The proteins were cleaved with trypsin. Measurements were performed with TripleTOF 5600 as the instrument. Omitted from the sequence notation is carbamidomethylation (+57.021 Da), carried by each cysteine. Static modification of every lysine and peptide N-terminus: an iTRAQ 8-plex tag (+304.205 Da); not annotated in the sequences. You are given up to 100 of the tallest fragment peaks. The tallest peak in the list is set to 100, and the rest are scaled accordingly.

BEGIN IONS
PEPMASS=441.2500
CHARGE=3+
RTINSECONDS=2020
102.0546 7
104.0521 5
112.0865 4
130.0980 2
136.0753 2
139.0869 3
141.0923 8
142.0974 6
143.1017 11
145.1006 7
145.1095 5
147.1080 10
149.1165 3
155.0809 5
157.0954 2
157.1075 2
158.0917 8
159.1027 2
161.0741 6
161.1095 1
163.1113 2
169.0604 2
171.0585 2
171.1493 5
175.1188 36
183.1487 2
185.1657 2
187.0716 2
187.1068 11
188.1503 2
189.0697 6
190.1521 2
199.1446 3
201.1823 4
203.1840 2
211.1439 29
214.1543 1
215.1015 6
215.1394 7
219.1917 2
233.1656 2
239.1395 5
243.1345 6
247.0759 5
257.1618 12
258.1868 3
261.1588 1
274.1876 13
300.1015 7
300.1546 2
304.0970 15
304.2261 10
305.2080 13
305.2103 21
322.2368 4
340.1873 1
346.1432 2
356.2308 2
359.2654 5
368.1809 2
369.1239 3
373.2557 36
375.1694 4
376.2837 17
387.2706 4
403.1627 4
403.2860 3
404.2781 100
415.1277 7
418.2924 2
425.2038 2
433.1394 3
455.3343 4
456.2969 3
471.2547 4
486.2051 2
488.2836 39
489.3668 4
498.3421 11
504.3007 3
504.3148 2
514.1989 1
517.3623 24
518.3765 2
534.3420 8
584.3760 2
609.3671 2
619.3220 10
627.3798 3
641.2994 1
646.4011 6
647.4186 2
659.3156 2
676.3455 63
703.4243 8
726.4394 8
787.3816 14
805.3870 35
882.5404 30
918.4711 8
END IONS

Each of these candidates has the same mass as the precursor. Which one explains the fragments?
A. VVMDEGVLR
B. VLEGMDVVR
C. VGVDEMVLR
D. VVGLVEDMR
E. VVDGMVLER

VLEGMDVVR, option B.

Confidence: 99%
Peak identities: Imm-E (102.0546), Imm-M (104.0521), Imm-R-NH3 (112.0865), y1-H2O+ (157.1075), y1-NH3+ (158.0917), internal GM-CO (161.0741), internal EG-H2O (169.0604), internal VV-CO (171.1493), y1+ (175.1188), internal EG (187.0716), internal DV-CO (187.1068), internal GM (189.0697), internal VV (199.1446), internal DV (215.1015), internal LE-CO (215.1394), internal LE (243.1345), internal MD (247.0759), y2-NH3+ (257.1618), y2+ (274.1876), internal LEG (300.1546), internal GMD (304.0970), intact tag (305.2103), internal MDV (346.1432), y3-NH3+ (356.2308), y3+ (373.2557), a1+ (376.2837), internal GMDV (403.1627), b1+ (404.2781), internal EGMD (433.1394), y4-NH3+ (471.2547), y4+ (488.2836), a2+ (489.3668), b2+ (517.3623), y5+ (619.3220), b3+ (646.4011), y6-NH3+ (659.3156), y6+ (676.3455), b4+ (703.4243), y7-H2O+ (787.3816), y7+ (805.3870), y8+ (918.4711)